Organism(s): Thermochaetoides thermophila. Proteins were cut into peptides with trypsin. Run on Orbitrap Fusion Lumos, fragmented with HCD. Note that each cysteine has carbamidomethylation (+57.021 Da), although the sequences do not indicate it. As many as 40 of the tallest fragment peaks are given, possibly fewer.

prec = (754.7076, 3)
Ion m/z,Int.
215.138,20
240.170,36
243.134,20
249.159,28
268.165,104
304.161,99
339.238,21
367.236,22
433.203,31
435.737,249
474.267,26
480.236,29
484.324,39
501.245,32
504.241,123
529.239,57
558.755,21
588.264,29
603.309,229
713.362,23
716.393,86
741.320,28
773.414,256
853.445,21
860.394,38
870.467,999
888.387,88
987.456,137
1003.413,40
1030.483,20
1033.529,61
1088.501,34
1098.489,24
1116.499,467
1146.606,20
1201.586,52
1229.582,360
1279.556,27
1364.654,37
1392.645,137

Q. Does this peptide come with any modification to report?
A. None.

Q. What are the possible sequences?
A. {"LYDHPDFVELYPGIVAEER": 0.99}

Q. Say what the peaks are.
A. {"int(EL-CO)": 215.138, "int(EL)": 243.134, "a2": 249.159, "int(PGI)": 268.165, "y2": 304.161, "int(PGIV)": 367.236, "y3": 433.203, "y8^2+": 435.737, "a4": 501.245, "y4": 504.241, "b4": 529.239, "b9^2+": 558.755, "int(PDFVE)": 588.264, "y5": 603.309, "y6": 716.393, "b6": 741.320, "y7": 773.414, "y8-NH3": 853.445, "a7": 860.394, "y8": 870.467, "b7": 888.387, "b8": 987.456, "y9": 1033.529, "a9": 1088.501, "b9-H2O": 1098.489, "b9": 1116.499, "y10": 1146.606, "a10": 1201.586, "b10": 1229.582, "a11": 1364.654, "b11": 1392.645}

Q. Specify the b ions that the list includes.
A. b4, b6, b7, b8, b9, b10 and b11.